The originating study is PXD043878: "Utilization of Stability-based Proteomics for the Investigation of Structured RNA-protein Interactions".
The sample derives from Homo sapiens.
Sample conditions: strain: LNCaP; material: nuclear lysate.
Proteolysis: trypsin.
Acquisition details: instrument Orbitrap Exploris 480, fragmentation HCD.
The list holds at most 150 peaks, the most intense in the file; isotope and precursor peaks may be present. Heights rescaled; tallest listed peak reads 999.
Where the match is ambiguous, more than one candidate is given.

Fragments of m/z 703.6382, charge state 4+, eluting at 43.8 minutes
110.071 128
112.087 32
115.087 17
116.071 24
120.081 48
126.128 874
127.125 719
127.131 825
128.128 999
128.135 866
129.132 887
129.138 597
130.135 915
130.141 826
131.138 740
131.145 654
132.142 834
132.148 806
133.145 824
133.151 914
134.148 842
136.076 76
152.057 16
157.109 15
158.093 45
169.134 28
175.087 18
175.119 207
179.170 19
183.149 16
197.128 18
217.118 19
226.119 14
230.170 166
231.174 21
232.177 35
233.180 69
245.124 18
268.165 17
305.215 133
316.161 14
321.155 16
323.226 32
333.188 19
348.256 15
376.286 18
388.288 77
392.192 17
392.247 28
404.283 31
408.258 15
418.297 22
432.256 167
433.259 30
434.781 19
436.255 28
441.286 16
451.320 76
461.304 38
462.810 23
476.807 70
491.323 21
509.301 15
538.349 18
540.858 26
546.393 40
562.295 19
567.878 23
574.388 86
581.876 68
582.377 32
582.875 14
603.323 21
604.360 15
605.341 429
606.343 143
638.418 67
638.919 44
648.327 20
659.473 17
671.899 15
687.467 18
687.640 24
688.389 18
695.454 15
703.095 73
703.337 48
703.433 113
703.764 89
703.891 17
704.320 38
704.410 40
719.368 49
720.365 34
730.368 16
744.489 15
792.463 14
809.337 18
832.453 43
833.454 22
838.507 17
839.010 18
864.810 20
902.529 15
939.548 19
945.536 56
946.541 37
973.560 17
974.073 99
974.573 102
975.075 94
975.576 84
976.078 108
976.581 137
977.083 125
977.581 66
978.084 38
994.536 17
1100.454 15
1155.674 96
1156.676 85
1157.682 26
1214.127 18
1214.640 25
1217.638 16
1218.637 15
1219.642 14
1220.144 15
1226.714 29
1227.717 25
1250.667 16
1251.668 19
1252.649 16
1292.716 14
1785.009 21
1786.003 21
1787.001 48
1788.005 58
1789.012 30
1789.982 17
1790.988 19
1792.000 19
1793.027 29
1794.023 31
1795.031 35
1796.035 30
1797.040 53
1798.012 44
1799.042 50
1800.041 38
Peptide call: (tmtpro)-MK(tmtpro)LVM(ox)EDGK(tmtpro)MDPVAYR
Assignment confidence: 45%
Competing matches: (tmtpro)-MK(tmtpro)LVMEDGK(tmtpro)M(ox)DPVAYR (prob. 40%)
Source protein: Glutamine--tRNA ligase (QARS1, P47897) | Protein positions: 404-419
Fragment annotation, taking the likeliest candidate: Imm-R-NH3 at 112.087; tag reporter at 126.128; tag reporter at 127.125; tag reporter at 127.131; tag reporter at 128.128; tag reporter at 128.135; tag reporter at 129.132; tag reporter at 129.138; tag reporter at 130.135; tag reporter at 130.141; tag reporter at 131.138; tag reporter at 131.145; tag reporter at 132.142; tag reporter at 132.148; tag reporter at 133.145; tag reporter at 133.151; tag reporter at 134.148; Imm-Y at 136.076; y1-H2O at 157.109; y1-NH3 at 158.093; y1 at 175.119; internal PVA at 268.165; cleaved tag at 305.215; y2-NH3 at 321.155; y3-NH3 at 392.192; a1 at 408.258; b2++ at 434.781; b1 at 436.255; b3++ at 491.323; b4++ at 540.858; y5 at 605.341; y5 isotope at 606.343; p-CH4SO++++ at 687.640